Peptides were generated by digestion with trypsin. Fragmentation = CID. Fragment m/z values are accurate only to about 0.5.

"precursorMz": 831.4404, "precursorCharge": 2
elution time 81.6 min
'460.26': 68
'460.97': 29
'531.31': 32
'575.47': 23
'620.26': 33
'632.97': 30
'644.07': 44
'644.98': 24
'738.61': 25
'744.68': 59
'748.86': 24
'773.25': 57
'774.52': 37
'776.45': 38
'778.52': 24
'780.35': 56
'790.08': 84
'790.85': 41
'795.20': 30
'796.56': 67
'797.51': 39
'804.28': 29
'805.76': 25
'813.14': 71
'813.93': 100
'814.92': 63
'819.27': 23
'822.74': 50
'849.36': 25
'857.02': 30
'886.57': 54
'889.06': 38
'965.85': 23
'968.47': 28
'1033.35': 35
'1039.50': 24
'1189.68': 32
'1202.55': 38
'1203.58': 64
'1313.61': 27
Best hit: EYLAAEVLELAGNAAK
Chance of being right: 70%
Annotation:
* 460.26 = y5
* 531.31 = y6
* 773.25 = y8
* 776.45 = b7
* 822.74 = precursor-18(2+)
* 886.57 = y9
* 968.47 = y10-17
* 1202.55 = b11